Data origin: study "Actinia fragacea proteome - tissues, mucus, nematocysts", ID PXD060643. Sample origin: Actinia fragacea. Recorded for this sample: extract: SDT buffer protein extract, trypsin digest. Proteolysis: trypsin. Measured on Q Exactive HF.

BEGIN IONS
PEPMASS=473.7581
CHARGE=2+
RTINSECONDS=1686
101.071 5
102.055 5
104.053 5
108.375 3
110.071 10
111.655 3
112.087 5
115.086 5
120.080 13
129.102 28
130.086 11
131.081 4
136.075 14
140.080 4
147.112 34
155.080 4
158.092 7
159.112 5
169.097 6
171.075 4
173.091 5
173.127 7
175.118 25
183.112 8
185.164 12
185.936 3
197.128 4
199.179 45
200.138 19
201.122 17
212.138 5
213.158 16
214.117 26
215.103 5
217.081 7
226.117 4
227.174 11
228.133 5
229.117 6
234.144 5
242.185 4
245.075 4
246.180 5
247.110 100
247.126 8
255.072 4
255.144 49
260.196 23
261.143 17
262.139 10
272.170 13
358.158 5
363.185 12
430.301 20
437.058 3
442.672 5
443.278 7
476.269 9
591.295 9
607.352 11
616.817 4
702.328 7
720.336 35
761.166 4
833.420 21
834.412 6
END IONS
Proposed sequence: IIEDLTDK, probability 0.99
PTMs: none | Explained intensity: 30% | Order taken from the database: none
Matched peaks: imm. E 102.055, y1-18 129.102, y1-17 130.086, y1 147.112, a2 199.179, b2 227.174, y2 262.139, internal IED 358.158, y3 363.185, y4 476.269, y5 591.295, y6-18 702.328, y6 720.336, y7 833.420